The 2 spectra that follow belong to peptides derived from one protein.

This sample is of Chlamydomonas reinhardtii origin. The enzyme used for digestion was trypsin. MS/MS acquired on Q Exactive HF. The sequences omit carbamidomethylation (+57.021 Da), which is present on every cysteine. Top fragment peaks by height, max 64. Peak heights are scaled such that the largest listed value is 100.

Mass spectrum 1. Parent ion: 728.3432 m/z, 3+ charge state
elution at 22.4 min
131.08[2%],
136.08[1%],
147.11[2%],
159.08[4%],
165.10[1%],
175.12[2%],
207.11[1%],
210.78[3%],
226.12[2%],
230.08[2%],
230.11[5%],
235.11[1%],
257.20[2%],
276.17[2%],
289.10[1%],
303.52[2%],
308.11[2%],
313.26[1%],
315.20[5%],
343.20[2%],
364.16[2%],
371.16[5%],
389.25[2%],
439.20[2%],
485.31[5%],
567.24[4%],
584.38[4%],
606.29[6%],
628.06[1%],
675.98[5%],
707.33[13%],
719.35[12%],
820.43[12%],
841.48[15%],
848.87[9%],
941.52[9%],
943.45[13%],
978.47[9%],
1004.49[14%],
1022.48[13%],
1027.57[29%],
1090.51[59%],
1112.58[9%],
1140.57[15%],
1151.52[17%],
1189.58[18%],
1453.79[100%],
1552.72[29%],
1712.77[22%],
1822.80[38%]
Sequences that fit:
1. SAALQCPEHVFCEQHITR - 0.99
Labelled peaks:
1090.51	y8
1822.80	y14-H2O
1552.72	y12
1712.77	y13
1189.58	y9
230.11	b3
315.20	a4
159.08	b2
175.12	y1
343.20	b4
276.17	y2
389.25	y3
131.08	a2

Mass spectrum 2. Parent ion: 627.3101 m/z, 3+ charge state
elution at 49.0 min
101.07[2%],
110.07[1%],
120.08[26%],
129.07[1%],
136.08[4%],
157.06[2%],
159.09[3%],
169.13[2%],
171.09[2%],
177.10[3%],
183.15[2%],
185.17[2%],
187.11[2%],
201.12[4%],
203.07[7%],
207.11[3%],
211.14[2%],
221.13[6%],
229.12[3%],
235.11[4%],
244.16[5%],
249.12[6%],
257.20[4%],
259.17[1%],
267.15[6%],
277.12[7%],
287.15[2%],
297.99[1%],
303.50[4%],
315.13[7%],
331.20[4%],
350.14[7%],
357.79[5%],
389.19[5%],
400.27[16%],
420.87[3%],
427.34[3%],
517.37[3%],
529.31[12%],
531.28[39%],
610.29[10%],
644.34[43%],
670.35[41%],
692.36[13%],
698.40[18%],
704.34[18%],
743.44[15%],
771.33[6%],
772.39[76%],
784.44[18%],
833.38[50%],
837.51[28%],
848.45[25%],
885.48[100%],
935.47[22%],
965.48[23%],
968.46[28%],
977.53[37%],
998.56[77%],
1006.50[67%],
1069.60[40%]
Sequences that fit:
1. SDFFGEQALLQDEPRK - 0.99
Labelled peaks:
885.48	y7
998.56	y8
772.39	y6
644.34	y5
1069.60	y9
120.08	immonium F
400.27	y3
692.36	y12^2
529.31	y4
350.14	b3
203.07	b2
315.13	internal-GEQ
101.07	immonium Q

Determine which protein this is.
cGMP-dependent protein kinase (CHLRE_12g493250v5, A8JDQ7).

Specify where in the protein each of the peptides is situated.
SDFFGEQALLQDEPRK (256-271), SAALQCPEHVFCEQHITR (409-426).

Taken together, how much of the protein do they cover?
Coverage = 34/720 residues = 5%.